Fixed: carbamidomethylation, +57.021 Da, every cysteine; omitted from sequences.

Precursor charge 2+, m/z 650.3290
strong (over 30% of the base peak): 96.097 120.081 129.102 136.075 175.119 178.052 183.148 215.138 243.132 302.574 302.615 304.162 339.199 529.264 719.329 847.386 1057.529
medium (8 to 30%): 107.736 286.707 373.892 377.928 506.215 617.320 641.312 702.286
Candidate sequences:
1. ELPIQNVSDER (confident, 99%)
Calculated monoisotopic mass: 1298.6466 Da | Precursor error: -2.5 ppm | Explained intensity: 48% | Taxon: Aspergillus brasiliensis | Order not shown by the fragments: E1-L2, P3-I4, N6-V7, S8-D9
Fragment assignments: 175.119 y1, 215.138 a2, 847.386 y7, 304.162 y2, 719.329 y6, 529.264 y9(2+), 1057.529 y9, 243.132 b2, 339.199 PIQ internal, 506.215 y4

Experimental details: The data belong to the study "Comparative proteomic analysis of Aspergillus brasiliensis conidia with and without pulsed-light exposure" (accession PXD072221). The sample material stems from Aspergillus brasiliensis CBS 101740. The proteins underwent trypsin digestion. The data come from Q Exactive HF.